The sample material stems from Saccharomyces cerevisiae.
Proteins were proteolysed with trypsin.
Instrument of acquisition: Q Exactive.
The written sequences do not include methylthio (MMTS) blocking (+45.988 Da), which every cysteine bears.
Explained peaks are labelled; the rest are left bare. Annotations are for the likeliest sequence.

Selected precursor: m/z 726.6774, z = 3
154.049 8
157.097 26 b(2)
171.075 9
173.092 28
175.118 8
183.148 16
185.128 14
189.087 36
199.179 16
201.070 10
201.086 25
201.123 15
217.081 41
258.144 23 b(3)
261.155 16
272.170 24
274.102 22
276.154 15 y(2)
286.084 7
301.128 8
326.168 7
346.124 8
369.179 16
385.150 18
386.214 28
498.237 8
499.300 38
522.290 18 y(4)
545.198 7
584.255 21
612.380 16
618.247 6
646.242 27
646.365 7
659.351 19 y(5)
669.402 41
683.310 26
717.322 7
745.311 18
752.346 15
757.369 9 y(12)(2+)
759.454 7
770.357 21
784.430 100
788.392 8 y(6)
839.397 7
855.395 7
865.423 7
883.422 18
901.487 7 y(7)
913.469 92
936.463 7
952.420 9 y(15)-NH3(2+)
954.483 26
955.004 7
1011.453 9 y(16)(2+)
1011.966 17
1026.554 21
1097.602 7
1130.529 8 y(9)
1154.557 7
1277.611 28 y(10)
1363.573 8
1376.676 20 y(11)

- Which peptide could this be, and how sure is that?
  - GVTDEYHVFNDLEHFVEK - high, 99%

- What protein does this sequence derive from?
  Monoglyceride lipase (YJU3, P28321), residues 88 to 105.

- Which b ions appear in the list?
  b2 and b3.